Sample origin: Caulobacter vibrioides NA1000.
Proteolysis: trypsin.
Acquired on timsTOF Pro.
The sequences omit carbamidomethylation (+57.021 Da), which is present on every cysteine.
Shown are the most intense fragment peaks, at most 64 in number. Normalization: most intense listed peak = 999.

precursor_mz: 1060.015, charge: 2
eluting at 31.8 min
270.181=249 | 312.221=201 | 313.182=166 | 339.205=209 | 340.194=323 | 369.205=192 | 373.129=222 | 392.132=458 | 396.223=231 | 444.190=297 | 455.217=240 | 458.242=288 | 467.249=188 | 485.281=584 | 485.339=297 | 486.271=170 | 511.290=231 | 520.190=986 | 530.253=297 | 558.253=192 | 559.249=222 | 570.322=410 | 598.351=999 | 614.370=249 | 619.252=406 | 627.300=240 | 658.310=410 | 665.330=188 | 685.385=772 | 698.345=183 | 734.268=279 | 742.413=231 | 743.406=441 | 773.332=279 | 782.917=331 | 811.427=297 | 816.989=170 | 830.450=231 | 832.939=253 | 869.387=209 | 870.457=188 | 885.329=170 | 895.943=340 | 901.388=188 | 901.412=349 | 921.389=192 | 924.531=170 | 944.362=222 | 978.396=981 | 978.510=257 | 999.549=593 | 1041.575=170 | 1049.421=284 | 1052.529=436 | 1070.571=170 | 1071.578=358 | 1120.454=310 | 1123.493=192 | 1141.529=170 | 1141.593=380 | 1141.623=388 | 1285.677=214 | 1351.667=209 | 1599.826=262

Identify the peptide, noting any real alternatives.
VVASGALSGSLGAAGSTNVQDEE (99%)

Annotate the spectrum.
392.132: y3; 520.190: y4; 619.252: y5; 921.389: y8; 978.396: y9; 1049.421: y10; 1120.454: y11; 270.181: b3; 485.281: b6; 598.351: b7; 685.385: b8; 742.413: b9; 999.549: b12; 1070.571: b13; 1141.623: b14; 1285.677: b16; 1599.826: b19; 339.205: b4-H2O; 396.223: b5-H2O; 811.427: b10-H2O; 924.531: b11-H2O

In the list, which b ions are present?
b3, b6, b7, b8, b9, b12, b13, b14, b16 and b19.

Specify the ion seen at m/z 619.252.
m/z 619.252 = y5; the last 5 residues (VQDEE), charge 1+.

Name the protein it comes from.
Fructose-1,6-bisphosphatase class 1 (fbp, Q9A8G9), residues 48 to 70.

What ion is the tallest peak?
m/z 598.351, ion b7, the first 7 residues (VVASGAL), charge 1+.